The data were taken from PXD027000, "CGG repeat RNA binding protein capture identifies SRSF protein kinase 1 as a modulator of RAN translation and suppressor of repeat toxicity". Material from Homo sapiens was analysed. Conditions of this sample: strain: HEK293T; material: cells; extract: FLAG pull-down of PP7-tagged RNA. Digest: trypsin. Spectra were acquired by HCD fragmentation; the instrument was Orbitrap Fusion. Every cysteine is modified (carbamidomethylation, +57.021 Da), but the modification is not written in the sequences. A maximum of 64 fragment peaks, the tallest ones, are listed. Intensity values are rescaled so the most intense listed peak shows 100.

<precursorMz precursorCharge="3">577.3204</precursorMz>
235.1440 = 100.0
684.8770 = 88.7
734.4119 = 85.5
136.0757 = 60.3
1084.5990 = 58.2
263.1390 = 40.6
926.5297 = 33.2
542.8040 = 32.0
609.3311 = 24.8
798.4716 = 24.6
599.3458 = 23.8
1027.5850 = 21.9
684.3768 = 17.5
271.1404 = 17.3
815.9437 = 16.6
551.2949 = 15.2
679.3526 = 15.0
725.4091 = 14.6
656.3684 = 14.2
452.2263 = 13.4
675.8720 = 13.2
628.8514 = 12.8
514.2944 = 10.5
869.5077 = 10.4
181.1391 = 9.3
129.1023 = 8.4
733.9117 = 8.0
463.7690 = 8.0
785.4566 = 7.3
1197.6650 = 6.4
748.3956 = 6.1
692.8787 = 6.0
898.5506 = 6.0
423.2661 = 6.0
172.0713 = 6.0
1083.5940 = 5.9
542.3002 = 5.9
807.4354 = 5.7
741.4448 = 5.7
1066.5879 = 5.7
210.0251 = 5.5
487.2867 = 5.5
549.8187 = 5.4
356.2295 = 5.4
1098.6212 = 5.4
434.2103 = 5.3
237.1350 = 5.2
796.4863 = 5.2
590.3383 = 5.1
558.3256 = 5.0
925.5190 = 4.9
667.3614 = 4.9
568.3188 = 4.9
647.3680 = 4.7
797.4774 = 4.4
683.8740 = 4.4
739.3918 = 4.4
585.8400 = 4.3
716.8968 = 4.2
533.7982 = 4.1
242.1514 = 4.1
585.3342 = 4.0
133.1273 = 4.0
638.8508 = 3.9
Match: VYVGNLGTGAGK(+4)GELER(+6)
ID confidence: secure
Other candidates: none
Chemical formula: C68[13C]6H118[2H]4N22O25
Precursor error: -0.6 ppm
Intensity explained: 76%
Bonds covered: 14 of 16
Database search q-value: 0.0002
Residues the ladder does not order: G13-E14, L15-E16
Explained peaks:
y1 181.1391
y3 423.2661
y5 609.3311
y6 741.4448
y7 798.4716
y8 869.5077
y9 926.5297
y9++ 463.7690
y10 1027.5850
y10++ 514.2944
y11 1084.5990
y11++ 542.8040
y12++ 599.3458
y13++ 656.3684
y14++ 684.8770
y15++ 734.4119
y16++ 815.9437
b2 263.1390
y11-H2O 1066.5879
y11-H2O++ 533.7982
y12-H2O++ 590.3383
y13-H2O++ 647.3680
y14-H2O++ 675.8720
y15-H2O++ 725.4091
y16-NH3++ 807.4354
a2 235.1440
int GN 172.0713
int VGN 271.1404
immonium Y 136.0757